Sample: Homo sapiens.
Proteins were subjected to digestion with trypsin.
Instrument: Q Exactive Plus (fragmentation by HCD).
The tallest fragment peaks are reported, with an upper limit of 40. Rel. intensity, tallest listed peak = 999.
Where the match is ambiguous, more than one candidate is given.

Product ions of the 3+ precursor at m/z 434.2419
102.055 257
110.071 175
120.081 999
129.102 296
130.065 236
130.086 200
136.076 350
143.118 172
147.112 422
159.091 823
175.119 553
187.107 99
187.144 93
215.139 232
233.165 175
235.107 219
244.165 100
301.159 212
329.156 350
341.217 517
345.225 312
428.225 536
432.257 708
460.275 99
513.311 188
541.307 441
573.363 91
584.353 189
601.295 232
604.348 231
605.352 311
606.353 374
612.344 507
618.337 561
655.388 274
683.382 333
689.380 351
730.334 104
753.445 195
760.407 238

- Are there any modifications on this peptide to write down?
  No modifications to list.

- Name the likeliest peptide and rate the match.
  - RGDVLAAWSGIR - 99%

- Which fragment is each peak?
  159.091 = W immonium, 175.119 = y1+, 301.159 = a3+, 329.156 = b3+, 345.225 = y3+, 428.225 = b4+, 432.257 = y4+, 513.311 = a5+, 541.307 = b5+, 584.353 = a6+, 612.344 = b6+, 618.337 = y5+, 655.388 = a7+, 683.382 = b7+, 689.380 = y6+, 760.407 = y7+

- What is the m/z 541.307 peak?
  The peak at m/z 541.307 is the ion b5+, which here means the first 5 residues (RGDVL), charge 1+.

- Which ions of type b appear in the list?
  b3, b4, b5, b6 and b7.